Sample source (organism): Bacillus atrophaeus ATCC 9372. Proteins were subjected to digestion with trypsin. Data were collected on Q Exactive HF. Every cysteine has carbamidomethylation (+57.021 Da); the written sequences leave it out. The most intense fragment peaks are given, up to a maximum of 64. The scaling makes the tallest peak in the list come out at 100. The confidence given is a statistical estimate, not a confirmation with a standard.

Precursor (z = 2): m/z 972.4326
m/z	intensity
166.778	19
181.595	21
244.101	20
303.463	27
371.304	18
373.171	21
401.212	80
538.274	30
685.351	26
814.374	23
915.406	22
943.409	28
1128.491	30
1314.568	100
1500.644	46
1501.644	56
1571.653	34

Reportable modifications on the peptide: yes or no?
Negative.

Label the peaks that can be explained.
401.212 y3, 538.274 y4, 685.351 y5, 814.374 y6, 943.409 y7, 1128.491 y9, 1314.568 y11, 1500.644 y12, 373.171 b3, 1501.644 y12 M+1

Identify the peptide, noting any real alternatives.
DKEAWGENAEEFHPER 99%

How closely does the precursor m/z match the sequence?
Referenced to the computed m/z of 972.4296, the error is +3.1 ppm.

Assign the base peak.
m/z 1314.568, ion y11, the last 11 residues (GENAEEFHPER), charge 1+.